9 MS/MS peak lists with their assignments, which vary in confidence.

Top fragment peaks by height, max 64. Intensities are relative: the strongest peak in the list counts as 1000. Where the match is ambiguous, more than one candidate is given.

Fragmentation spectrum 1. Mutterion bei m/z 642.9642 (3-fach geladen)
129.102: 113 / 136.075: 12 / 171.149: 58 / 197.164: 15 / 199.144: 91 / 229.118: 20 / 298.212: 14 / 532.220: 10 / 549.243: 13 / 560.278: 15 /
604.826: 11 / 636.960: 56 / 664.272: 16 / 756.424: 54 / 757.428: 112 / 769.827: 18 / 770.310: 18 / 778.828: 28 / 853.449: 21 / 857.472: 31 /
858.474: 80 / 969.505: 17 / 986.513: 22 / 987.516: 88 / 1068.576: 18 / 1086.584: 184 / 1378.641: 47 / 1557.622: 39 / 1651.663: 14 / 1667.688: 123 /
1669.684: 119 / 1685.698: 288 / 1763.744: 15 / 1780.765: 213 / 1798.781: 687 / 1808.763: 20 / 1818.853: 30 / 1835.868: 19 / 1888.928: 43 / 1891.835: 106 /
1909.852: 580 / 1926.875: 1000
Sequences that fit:
1. KLEEEQIILEDQNC[Carbamidomethyl]K with a calcium ion in place of two protons (+37.947 Da) (unlocalised) (very weak)
Explained peaks:
m/z 549.24: y(4)
m/z 664.27: y(5)
m/z 778.83: y(12)++
m/z 1685.70: y(13)
m/z 1798.78: y(14)
m/z 1378.64: b(11)
m/z 1780.77: b(14)
m/z 129.10: y(1)-H2O
m/z 532.22: y(4)-NH3
m/z 769.83: y(12)-H2O++
m/z 770.31: y(12)-NH3++
m/z 1667.69: y(13)-H2O
m/z 1763.74: b(14)-NH3
m/z 636.96: precursor-H2O+++
m/z 1926.88: precursor

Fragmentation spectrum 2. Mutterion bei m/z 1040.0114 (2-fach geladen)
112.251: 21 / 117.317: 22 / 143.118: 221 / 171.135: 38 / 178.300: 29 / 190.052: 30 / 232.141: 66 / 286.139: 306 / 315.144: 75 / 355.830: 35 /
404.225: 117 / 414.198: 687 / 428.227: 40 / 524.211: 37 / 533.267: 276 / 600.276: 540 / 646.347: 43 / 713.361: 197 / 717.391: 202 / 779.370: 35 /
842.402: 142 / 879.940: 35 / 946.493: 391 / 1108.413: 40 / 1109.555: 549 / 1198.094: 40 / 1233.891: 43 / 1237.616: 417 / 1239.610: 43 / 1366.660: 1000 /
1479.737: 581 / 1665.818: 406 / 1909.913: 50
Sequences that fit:
1. [Carbamidomethyl]-IDQWLEQYTQAIETAGR (moderate)
Explained peaks:
m/z 232.14: y(2)
m/z 404.23: y(4)
m/z 533.27: y(5)
m/z 646.35: y(6)
m/z 717.39: y(7)
m/z 946.49: y(9)
m/z 1109.56: y(10)
m/z 1237.62: y(11)
m/z 1366.66: y(12)
m/z 1479.74: y(13)
m/z 1665.82: y(14)
m/z 286.14: b(2)
m/z 414.20: b(3)
m/z 600.28: b(4)
m/z 713.36: b(5)
m/z 842.40: b(6)
m/z 143.12: a(1)
m/z 315.14: internal QW
m/z 428.23: internal QWL

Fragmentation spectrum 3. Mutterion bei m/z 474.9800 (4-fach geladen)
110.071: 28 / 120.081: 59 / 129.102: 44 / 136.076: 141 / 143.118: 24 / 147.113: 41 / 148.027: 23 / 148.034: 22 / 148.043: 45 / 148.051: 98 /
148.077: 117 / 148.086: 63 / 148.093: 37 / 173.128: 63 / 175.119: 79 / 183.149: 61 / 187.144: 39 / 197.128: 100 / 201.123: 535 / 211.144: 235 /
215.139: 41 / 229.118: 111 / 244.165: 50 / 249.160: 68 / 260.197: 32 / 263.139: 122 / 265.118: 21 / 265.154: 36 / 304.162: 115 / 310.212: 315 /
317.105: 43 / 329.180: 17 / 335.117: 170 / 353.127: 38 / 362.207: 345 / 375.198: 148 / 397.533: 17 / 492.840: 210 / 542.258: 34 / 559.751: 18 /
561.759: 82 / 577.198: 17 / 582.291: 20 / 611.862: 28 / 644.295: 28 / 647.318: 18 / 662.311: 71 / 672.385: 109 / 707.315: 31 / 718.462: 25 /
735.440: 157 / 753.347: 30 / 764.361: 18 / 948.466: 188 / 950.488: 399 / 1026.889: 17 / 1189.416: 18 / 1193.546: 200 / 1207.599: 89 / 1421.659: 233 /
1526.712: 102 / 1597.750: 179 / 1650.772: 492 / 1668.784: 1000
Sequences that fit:
1. DLAALGDKVNSLGETAER + a calcium ion in place of two protons (+37.947 Da) (site open) (strong)
Explained peaks:
m/z 175.12: y(1)
m/z 304.16: y(2)
m/z 375.20: y(3)
m/z 662.31: y(6)
m/z 707.32: y(13)++
m/z 1526.71: y(14)
m/z 1597.75: y(15)
m/z 1668.78: y(16)
m/z 229.12: b(2)
m/z 561.76: b(11)++
m/z 1421.66: b(14)
m/z 644.30: y(6)-H2O
m/z 1650.77: y(16)-H2O
m/z 753.35: b(15)-NH3++
m/z 201.12: a(2)

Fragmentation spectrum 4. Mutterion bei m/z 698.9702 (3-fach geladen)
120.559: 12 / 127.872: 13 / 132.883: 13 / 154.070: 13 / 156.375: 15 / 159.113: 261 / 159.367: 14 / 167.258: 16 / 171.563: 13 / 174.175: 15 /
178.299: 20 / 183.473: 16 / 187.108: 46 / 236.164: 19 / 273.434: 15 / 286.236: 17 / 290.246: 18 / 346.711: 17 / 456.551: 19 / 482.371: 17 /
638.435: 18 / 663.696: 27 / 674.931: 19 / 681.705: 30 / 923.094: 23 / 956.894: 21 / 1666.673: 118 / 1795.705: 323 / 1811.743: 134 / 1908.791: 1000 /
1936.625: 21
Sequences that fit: unidentified

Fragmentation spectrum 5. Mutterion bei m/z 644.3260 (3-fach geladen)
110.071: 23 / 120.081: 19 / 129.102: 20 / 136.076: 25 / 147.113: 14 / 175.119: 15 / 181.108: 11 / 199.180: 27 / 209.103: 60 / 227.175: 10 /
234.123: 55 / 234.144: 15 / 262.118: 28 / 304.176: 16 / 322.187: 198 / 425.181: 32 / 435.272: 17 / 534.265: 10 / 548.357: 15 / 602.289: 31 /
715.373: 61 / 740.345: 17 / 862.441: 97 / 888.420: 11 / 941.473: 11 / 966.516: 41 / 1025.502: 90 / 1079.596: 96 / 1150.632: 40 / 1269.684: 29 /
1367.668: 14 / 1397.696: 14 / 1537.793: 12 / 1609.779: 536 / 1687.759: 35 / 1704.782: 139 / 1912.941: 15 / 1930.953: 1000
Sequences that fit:
1. LISVEPRPEQPEPDFR and a sodium ion in place of a proton (+21.982 Da), position not fixed by the fragments (weak)
Explained peaks:
m/z 175.12: y(1)
m/z 322.19: y(2)
m/z 534.27: y(4)
m/z 888.42: y(7)
m/z 1367.67: y(11)
m/z 1704.78: y(14)
m/z 227.18: b(2)
m/z 1397.70: b(12)
m/z 1609.78: b(14)
m/z 304.18: y(2)-H2O
m/z 1687.76: y(14)-NH3
m/z 199.18: a(2)
m/z 1930.95: precursor
m/z 120.08: imm. F

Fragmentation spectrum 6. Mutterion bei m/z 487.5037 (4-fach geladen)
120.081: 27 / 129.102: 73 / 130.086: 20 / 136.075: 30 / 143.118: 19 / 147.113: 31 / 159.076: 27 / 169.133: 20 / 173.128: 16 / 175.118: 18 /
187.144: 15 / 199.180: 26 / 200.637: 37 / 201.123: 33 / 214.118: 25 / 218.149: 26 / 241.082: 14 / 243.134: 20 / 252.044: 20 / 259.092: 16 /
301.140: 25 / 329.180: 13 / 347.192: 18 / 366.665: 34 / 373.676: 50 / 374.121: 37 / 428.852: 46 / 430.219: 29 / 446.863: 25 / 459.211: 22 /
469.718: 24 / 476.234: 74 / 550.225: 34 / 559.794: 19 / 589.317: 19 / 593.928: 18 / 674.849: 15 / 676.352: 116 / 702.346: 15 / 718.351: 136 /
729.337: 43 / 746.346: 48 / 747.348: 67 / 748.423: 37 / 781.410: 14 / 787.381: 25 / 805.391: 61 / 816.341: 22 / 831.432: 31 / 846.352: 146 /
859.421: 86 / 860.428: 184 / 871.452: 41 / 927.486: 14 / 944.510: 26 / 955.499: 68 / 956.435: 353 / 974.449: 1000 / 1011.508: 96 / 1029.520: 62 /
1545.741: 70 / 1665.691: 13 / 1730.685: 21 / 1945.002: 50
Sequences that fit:
1. [Carbamidomethyl]-KKVDDDLGTIESLEEAK (very weak)
2. KK[Carbamidomethyl]VDDDLGTIESLEEAK (very weak)
3. K[Carbamidomethyl]KVDDDLGTIESLEEAK (very weak)
4. KKVDDD[Carbamidomethyl]LGTIESLEEAK (very weak)
Explained peaks, taking the likeliest candidate:
m/z 147.11: y(1)
m/z 218.15: y(2)
m/z 347.19: y(3)
m/z 476.23: y(4)
m/z 589.32: y(5)
m/z 676.35: y(6)
m/z 805.39: y(7)
m/z 871.45: b(7)
m/z 1029.52: b(9)
m/z 129.10: y(1)-H2O
m/z 130.09: y(1)-NH3
m/z 201.12: y(2)-NH3
m/z 329.18: y(3)-H2O
m/z 459.21: y(4)-NH3
m/z 787.38: y(7)-H2O
m/z 1011.51: b(9)-H2O

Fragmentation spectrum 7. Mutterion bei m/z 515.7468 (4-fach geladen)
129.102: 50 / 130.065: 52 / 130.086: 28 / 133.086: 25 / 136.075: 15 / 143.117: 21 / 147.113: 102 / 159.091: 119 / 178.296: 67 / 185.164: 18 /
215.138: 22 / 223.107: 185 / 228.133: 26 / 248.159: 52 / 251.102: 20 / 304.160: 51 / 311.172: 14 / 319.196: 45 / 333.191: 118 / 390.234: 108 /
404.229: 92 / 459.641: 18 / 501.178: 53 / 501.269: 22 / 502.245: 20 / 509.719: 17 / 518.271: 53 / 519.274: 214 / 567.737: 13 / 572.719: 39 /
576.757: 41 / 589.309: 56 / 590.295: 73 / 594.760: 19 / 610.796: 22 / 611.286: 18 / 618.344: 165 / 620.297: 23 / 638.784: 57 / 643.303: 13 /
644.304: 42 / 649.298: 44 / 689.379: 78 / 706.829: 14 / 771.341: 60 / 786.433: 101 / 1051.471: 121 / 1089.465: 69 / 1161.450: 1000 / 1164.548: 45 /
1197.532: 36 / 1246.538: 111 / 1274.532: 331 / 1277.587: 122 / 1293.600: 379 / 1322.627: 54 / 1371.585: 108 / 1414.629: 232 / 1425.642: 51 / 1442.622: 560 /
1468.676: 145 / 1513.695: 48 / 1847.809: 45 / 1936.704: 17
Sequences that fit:
1. LVSQDNFGFDLPAVEAATK + a calcium ion in place of two protons (+37.947 Da) (site open) (strong)
Explained peaks:
m/z 147.11: y(1)
m/z 248.16: y(2)
m/z 319.20: y(3)
m/z 390.23: y(4)
m/z 519.27: y(5)
m/z 618.34: y(6)
m/z 689.38: y(7)
m/z 786.43: y(8)
m/z 1847.81: y(17)
m/z 1161.45: b(10)
m/z 1274.53: b(11)
m/z 1371.59: b(12)
m/z 1442.62: b(13)
m/z 129.10: y(1)-H2O
m/z 130.09: y(1)-NH3
m/z 501.27: y(5)-H2O
m/z 502.25: y(5)-NH3
m/z 185.16: a(2)
m/z 1246.54: a(11)
m/z 1414.63: a(13)

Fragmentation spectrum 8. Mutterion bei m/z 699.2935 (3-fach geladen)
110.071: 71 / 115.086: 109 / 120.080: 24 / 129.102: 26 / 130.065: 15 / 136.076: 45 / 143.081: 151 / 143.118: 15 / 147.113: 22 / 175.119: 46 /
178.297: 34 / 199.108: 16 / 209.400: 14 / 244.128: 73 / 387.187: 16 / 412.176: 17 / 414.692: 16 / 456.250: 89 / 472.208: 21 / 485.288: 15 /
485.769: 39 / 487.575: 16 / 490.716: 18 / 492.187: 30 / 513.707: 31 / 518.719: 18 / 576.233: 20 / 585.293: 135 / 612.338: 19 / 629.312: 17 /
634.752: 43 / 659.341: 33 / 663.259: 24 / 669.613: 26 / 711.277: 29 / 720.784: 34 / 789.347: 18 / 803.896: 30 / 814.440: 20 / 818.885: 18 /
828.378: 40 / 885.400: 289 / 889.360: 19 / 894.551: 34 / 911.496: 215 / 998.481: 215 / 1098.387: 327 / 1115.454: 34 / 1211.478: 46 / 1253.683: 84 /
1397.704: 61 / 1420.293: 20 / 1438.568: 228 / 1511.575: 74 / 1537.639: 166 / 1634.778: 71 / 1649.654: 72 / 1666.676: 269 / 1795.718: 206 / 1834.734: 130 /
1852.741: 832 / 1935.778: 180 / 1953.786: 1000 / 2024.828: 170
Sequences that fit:
1. AATGEEVSAEDLGGADLHC[Carbamidomethyl]R with a calcium ion in place of two protons (+37.947 Da) (unlocalised) (strong)
Explained peaks:
m/z 175.12: y(1)
m/z 472.21: y(3)
m/z 585.29: y(4)
m/z 828.38: y(7)
m/z 414.69: y(7)++
m/z 885.40: y(8)
m/z 998.48: y(9)
m/z 576.23: y(10)++
m/z 1438.57: y(13)
m/z 1537.64: y(14)
m/z 1666.68: y(15)
m/z 1795.72: y(16)
m/z 1852.74: y(17)
m/z 1953.79: y(18)
m/z 2024.83: y(19)
m/z 143.08: b(2)
m/z 244.13: b(3)
m/z 1098.39: b(11)
m/z 1211.48: b(12)
m/z 1511.58: b(16)
m/z 711.28: y(13)-NH3++
m/z 1649.65: y(15)-NH3
m/z 889.36: y(16)-H2O++
m/z 1834.73: y(17)-H2O
m/z 1935.78: y(18)-H2O
m/z 115.09: a(2)
m/z 387.19: internal EVSA
m/z 110.07: imm. H

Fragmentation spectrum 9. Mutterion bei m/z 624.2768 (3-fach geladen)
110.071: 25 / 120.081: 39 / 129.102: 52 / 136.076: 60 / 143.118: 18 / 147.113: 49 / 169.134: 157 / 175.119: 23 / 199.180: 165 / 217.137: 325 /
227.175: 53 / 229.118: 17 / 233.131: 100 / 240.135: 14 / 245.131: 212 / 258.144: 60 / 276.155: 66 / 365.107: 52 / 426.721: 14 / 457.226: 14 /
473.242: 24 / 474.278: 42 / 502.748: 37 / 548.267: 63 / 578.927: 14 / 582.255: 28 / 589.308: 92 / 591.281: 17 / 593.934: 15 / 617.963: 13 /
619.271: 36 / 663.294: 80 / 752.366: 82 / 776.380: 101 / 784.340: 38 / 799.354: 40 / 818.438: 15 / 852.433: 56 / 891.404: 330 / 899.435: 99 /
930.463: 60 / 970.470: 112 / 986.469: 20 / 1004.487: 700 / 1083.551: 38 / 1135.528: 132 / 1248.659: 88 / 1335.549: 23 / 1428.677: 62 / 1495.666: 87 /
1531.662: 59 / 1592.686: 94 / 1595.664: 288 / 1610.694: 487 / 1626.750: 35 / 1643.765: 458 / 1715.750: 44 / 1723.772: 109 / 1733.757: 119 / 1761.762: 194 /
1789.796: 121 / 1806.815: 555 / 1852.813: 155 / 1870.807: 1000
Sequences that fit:
1. M[Oxidation]LDAEDIVNTARPDEK and a calcium ion in place of two protons (+37.947 Da), position not fixed by the fragments (weak)
Explained peaks:
m/z 147.11: y(1)
m/z 276.16: y(2)
m/z 930.46: y(8)
m/z 1495.67: y(13)
m/z 1610.69: y(14)
m/z 1723.77: y(15)
m/z 1595.66: b(14)
m/z 129.10: y(1)-H2O
m/z 258.14: y(2)-H2O
m/z 457.23: y(8)-NH3++
m/z 1592.69: y(14)-H2O
m/z 1531.66: b(14)-CH4SO
m/z 233.13: a(2)
m/z 1870.81: precursor

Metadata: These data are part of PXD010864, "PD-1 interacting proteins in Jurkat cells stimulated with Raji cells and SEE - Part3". Sample organism: Homo sapiens. Proteolytic enzyme: trypsin. Mass spectrometer used: Orbitrap Fusion Lumos. Fragment peaks have been charge-reduced to 1+ wherever their charge could be determined.